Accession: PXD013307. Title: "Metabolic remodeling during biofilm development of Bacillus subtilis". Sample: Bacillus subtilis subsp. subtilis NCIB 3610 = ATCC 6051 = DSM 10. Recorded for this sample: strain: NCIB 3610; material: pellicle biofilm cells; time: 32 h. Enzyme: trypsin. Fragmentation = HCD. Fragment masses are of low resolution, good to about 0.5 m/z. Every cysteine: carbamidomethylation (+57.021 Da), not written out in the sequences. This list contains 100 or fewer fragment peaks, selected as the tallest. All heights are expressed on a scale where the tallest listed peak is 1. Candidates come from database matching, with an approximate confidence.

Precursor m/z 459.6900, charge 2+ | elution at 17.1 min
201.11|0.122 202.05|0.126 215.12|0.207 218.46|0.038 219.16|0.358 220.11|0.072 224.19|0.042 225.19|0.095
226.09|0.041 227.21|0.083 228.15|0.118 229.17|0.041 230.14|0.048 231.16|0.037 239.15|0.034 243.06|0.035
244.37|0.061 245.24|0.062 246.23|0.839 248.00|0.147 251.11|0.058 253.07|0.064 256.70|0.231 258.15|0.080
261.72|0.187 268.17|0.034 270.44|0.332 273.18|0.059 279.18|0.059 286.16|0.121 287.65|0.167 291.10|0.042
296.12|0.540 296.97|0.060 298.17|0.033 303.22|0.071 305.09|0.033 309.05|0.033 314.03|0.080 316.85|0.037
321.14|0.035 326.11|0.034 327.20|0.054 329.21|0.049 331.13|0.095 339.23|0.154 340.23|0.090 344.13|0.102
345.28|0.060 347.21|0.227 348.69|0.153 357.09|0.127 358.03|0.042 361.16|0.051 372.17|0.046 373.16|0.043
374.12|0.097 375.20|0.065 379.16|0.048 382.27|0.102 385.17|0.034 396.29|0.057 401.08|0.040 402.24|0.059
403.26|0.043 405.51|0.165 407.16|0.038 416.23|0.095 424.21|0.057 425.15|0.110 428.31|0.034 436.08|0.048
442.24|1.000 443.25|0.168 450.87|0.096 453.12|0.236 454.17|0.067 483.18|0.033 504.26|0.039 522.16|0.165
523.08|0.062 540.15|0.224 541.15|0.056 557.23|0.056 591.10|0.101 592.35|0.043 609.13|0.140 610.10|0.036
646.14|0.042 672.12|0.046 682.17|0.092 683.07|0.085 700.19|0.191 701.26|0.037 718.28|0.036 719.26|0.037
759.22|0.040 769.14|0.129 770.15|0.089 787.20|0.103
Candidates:
  HSNNSCSL (high, 98%)
Formula: C34H55N13O15S; Error: -0.7 ppm; Backbone bonds with an ion: 6 of 7; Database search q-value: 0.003; From protein: Uncharacterized protein YmcA (ymcA, O31779); Location: 136-143; Taxon: Bacillus subtilis; Observed mass: 917.365 Da; Residues whose order the peaks leave open: H1-S2
Fragment assignments:
201.11 y2-H2O
219.16 y2
225.19 b2
270.44 b5^2
321.14 b3-H2O
339.23 b3
361.16 y3-H2O
379.16 y3
425.15 a4
436.08 b4-NH3
450.87 prec-H2O^2
453.12 b4
454.17 b4 iso1
522.16 b5-H2O
540.15 b5
541.15 b5 iso1
682.17 b6-H2O
700.19 b6
701.26 b6 iso1
769.14 b7-H2O
787.20 b7